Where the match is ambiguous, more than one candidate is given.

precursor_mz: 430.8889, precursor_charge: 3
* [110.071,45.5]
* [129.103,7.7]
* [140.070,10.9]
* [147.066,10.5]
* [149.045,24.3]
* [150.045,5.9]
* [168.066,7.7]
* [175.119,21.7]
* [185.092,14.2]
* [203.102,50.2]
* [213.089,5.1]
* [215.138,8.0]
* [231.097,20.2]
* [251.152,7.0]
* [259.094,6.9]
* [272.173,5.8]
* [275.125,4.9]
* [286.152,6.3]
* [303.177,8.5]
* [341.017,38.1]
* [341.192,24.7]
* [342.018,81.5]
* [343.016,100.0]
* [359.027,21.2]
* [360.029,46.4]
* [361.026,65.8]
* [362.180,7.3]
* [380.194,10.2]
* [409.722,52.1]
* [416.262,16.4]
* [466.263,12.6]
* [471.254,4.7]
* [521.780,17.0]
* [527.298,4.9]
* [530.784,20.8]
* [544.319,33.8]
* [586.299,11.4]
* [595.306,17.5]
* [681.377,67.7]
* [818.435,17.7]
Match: TEEIHHQLQR [0.99]
Monoisotopic mass: 1289.6476 Da; Share of listed intensity explained: 52%; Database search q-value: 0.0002; Order taken from the database: none
Fragment annotation: y5 681.377; y6++ 409.722; a2 203.102; H immonium 110.071; y4 544.319; y5++ 341.192; y1 175.119; y8++ 530.784; b2 231.097; y6 818.435; y9++ 595.306; y8-H2O++ 521.780; y3 416.262; y7++ 466.263; y9-H2O++ 586.299; int EIH 380.194; y2 303.177; int EIH-H2O 362.180; int IH 251.152; int EE 259.094; y2-NH3 286.152; b2-H2O 213.089; y4-NH3 527.298; int HH 275.125

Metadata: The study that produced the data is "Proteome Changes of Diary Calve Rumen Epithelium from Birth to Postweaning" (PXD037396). Sample: Bos taurus. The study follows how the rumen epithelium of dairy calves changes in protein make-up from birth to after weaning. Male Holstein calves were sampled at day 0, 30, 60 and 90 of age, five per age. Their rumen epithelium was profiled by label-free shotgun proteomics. Sample details: strain: Holstein; material: rumen epithelium. The digestion used trypsin. The mass spectrometer used was Q Exactive HF, with HCD as the fragmentation method.